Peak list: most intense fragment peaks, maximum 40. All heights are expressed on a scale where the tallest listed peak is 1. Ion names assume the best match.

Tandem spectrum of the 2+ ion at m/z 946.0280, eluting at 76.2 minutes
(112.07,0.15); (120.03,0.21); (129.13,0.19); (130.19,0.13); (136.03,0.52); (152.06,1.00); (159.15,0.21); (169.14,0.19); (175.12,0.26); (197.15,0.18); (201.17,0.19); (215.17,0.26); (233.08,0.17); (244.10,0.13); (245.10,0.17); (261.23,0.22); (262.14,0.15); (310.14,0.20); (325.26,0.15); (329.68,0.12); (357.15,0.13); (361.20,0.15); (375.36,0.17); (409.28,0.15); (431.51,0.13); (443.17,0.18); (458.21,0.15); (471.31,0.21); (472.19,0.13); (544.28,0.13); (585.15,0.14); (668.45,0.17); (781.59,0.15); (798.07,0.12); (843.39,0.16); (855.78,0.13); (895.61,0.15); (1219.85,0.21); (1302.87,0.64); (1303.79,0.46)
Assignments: F immonium at 120.03; Y immonium at 136.03; y1 at 175.12; b2-H2O at 197.15; b2 at 215.17; b3-H2O at 310.14; y6 at 668.45; y7 at 781.59; y8 at 895.61; y11 at 1302.87; y11+i at 1303.79
Ranked matches:
1. LTIC[+57.0215]TPYFNLPAILVR | 90%
Mods: carbamidomethylation on C4
Theoretical neutral mass: 1890.0437 Da
Precursor mass error: -1.2 ppm
Backbone bonds with an ion: 6 of 15
Residues the ladder does not order: L1-T2, I3-T5, P6-F8, P11-V15

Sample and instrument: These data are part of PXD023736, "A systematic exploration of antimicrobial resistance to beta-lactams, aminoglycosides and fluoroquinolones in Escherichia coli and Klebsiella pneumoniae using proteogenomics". The sample was prepared from Escherichia coli. Experimental condition: material: cell pellet; medium: Mueller-Hinton II broth; time: overnight culture. Protein cleavage by trypsin. Acquisition details: instrument Orbitrap Fusion Lumos, fragmentation HCD. Fragments were measured at unit resolution, so match them within 0.5 m/z.